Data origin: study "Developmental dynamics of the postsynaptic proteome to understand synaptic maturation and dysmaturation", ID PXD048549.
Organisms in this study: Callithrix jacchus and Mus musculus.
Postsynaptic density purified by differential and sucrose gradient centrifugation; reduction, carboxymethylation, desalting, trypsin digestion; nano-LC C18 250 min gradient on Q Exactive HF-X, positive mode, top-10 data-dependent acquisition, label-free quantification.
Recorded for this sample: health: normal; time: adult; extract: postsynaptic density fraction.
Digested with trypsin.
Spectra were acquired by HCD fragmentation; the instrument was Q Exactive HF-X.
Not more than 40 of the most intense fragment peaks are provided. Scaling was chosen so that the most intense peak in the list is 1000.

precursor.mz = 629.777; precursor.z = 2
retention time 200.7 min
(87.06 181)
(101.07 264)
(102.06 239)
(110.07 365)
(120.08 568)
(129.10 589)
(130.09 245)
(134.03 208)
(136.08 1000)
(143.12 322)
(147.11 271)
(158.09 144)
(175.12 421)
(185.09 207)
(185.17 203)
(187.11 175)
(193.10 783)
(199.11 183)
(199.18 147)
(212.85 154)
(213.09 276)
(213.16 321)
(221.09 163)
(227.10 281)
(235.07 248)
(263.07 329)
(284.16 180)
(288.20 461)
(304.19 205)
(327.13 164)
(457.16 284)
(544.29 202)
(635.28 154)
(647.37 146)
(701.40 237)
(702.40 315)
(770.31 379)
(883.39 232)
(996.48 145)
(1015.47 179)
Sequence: TC[Carboxymethyl]LIC[Carboxymethyl]ADTFR (0.90)
Molecular formula: C52H83N13O19S2 | Theoretical neutral mass: 1257.5370 Da | Intensity explained: 21% | Bonds covered: 4 of 9 | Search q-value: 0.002 | Precursor neutral mass: 1257.539 Da | Order not shown by the fragments: T1-C2, C5-F9
Annotated peaks: immonium F = 120.08; y1 = 175.12; y6 = 770.31; b2 = 263.07; a2 = 235.07; y7 = 883.39; y8 = 996.48; y1-NH3 = 158.09